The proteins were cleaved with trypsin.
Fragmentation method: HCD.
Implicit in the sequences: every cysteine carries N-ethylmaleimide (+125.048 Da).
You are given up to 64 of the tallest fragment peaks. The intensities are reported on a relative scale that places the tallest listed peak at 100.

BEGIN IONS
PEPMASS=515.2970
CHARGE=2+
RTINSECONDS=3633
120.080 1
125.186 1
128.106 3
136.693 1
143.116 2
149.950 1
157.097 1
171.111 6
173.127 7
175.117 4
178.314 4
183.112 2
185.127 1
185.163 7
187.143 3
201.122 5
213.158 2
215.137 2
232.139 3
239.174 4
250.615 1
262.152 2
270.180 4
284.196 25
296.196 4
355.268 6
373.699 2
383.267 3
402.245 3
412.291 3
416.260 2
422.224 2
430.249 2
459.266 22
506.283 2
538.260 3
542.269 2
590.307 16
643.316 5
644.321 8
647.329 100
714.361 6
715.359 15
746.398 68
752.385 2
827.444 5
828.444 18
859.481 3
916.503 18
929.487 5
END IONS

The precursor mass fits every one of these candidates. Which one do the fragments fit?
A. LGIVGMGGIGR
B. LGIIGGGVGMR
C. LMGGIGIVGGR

Option A.

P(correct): 0.99
Peak assignments: 143.116 a2, 157.097 int(VG), 171.111 b2, 175.117 y1, 185.163 int(IV-CO), 213.158 int(IV), 232.139 y2, 270.180 int(GIV), 284.196 b3, 355.268 a4, 373.699 y8^2, 383.267 b4, 402.245 y4, 430.249 y9^2, 459.266 y5, 506.283 precursor-H2O^2, 590.307 y6, 647.329 y7, 746.398 y8, 859.481 y9, 916.503 y10